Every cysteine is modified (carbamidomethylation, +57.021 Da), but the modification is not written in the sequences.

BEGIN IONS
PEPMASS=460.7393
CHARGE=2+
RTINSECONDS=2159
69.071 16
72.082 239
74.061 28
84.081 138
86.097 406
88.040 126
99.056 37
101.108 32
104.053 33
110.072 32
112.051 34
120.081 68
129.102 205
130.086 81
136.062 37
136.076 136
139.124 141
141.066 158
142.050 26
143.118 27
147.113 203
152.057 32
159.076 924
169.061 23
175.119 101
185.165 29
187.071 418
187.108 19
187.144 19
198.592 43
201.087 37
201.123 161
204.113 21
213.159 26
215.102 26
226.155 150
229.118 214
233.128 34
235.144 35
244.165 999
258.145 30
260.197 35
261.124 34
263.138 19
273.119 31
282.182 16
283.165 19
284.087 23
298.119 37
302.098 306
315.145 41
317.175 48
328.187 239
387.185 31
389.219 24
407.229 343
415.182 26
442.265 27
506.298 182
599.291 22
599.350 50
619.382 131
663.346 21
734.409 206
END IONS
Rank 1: DADIVYPK 99%
Mods: none
Formula: C42H65N9O14
Calculated mass: 919.4651 Da
Share of listed intensity explained: 82%
Bond coverage: 6 of 7
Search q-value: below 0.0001
Order not shown by the fragments: D1-A2
Fragment ions: 147.113 -> y1+; 244.165 -> y2+; 407.229 -> y3+; 506.298 -> y4+; 619.382 -> y5+; 734.409 -> y6+; 187.071 -> b2+; 302.098 -> b3+; 415.182 -> b4+; 129.102 -> y1-H2O+; 130.086 -> y1-NH3+; 226.155 -> y2-H2O+; 389.219 -> y3-H2O+; 169.061 -> b2-H2O+; 284.087 -> b3-H2O+; 88.040 -> a1+; 159.076 -> a2+; 387.185 -> a4+; 185.165 -> int IV-CO; 201.123 -> int DI-CO; 213.159 -> int IV; 229.118 -> int DI; 233.128 -> int YP-CO; 235.144 -> int VY-CO; 261.124 -> int YP; 263.138 -> int VY; 328.187 -> int DIV; 72.082 -> imm. V; 84.081 -> imm. K-NH3; 86.097 -> imm. L/I; 101.108 -> imm. K; 136.076 -> imm. Y

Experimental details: Experimental condition: organism: Treponema phagedenis; material: cell pellet. Proteolytic enzyme: trypsin. The mass spectrometer used for acquisition was Q Exactive.